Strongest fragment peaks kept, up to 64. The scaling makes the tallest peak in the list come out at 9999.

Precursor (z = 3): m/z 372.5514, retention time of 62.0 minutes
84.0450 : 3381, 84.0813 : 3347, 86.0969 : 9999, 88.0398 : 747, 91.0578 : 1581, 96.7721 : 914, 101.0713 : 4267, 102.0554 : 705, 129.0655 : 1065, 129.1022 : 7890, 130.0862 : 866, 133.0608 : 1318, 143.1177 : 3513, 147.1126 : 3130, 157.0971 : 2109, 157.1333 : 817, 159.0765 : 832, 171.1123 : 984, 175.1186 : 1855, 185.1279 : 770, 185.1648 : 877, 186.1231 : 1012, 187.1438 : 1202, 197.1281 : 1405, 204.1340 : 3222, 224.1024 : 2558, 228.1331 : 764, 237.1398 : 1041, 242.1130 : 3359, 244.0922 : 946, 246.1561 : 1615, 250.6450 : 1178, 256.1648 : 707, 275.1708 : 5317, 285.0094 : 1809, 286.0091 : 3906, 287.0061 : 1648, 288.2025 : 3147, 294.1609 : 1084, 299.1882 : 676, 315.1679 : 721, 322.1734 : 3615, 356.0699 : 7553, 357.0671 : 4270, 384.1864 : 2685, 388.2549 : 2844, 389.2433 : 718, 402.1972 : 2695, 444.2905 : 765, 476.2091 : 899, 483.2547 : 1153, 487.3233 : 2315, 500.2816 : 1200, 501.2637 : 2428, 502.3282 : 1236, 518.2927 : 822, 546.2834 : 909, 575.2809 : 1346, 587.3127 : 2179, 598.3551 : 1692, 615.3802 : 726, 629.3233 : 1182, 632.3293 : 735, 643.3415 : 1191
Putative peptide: KGDTVQVIAGK
Posterior probability: 99%
PTMs: none; Chemical formula: C48H86N14O16; Calculated monoisotopic mass: 1114.6346 Da; Error: -2.0 ppm; Backbone bonds with an ion: 8 of 10; Neutral mass: 1114.632 Da; Residues whose order the peaks leave open: K1-G2, D3-T4
Annotation:
84.0450 : 3381 immonium Q-17, 84.0813 : 3347 immonium K-17, 86.0969 : 9999 immonium L/I, 88.0398 : 747 immonium D, 91.0578 : 1581 unknown, 96.7721 : 914 unknown, 101.0713 : 4267 immonium Q, 102.0554 : 705 unknown, 129.0655 : 1065 unknown, 129.1022 : 7890 y1-18, 130.0862 : 866 y1-17, 133.0608 : 1318 unknown, 143.1177 : 3513 unknown, 147.1126 : 3130 y1, 157.0971 : 2109 unknown, 157.1333 : 817 unknown, 159.0765 : 832 unknown, 171.1123 : 984 unknown, 175.1186 : 1855 unknown, 185.1279 : 770 unknown, 185.1648 : 877 unknown, 186.1231 : 1012 b2, 187.1438 : 1202 unknown, 197.1281 : 1405 unknown, 204.1340 : 3222 y2, 224.1024 : 2558 unknown, 228.1331 : 764 unknown, 237.1398 : 1041 unknown, 242.1130 : 3359 unknown, 244.0922 : 946 unknown, 246.1561 : 1615 unknown, 250.6450 : 1178 unknown, 256.1648 : 707 unknown, 275.1708 : 5317 y3, 285.0094 : 1809 unknown, 286.0091 : 3906 unknown, 287.0061 : 1648 unknown, 288.2025 : 3147 unknown, 294.1609 : 1084 unknown, 299.1882 : 676 unknown, 315.1679 : 721 b6(2+), 322.1734 : 3615 unknown, 356.0699 : 7553 unknown, 357.0671 : 4270 unknown, 384.1864 : 2685 b4-18, 388.2549 : 2844 y4, 389.2433 : 718 unknown, 402.1972 : 2695 b4, 444.2905 : 765 unknown, 476.2091 : 899 unknown, 483.2547 : 1153 b5-18, 487.3233 : 2315 y5, 500.2816 : 1200 unknown, 501.2637 : 2428 b5, 502.3282 : 1236 unknown, 518.2927 : 822 unknown, 546.2834 : 909 unknown, 575.2809 : 1346 unknown, 587.3127 : 2179 unknown, 598.3551 : 1692 y6-17, 615.3802 : 726 y6, 629.3233 : 1182 b6, 632.3293 : 735 unknown, 643.3415 : 1191 unknown

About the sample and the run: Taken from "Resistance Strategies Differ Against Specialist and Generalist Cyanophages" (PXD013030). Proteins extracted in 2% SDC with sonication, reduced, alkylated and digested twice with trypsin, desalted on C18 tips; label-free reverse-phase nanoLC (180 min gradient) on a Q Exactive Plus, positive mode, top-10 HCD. Conditions of this sample: organism: Synechococcus; treatment: cyanophage infection. Protease: trypsin. Acquired with HCD fragmentation.